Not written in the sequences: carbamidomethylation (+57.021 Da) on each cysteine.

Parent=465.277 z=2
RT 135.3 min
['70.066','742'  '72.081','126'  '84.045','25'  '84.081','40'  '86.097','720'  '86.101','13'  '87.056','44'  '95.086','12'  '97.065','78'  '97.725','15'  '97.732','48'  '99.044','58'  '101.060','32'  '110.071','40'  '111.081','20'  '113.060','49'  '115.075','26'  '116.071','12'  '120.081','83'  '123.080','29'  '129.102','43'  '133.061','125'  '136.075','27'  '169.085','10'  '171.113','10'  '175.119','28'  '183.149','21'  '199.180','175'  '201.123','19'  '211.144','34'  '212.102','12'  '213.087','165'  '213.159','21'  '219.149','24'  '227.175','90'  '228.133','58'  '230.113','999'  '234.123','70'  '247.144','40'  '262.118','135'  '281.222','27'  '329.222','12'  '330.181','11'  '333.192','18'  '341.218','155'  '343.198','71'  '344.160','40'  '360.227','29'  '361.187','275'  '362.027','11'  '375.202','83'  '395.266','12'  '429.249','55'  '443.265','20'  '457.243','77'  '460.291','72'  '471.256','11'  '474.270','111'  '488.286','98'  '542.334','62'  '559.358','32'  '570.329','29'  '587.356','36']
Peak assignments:
175.119 y1 +R
474.270 y4 +GQ[+0.9840]L
587.356 y5 +L
230.113 b2 +TQ
343.198 b3 +L
457.243 y4-NH3
570.329 y5-NH3
212.102 b2-H2O
213.087 b2-NH3
84.045 immonium Q-NH3
86.097 immonium L/I
Top candidate: TQLLGQ[+0.9840]LR
Chance of being right: 85%
Not ruled out: anything else 15%
Theoretical neutral mass: 928.5342 Da; Bond coverage: 4 of 7; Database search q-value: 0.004; Protein's organism: Mus musculus; Measured neutral mass: 928.539 Da; Residues the ladder does not order: T1-Q2, G5-L7

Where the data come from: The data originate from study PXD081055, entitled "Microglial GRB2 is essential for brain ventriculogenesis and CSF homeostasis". The sample was prepared from Mus musculus. Experimental condition: material: whole brain; genotype: wild type (Grb2 fl/fl control). The proteins had been digested by trypsin. Fragmentation by HCD; spectra measured on Q Exactive Plus.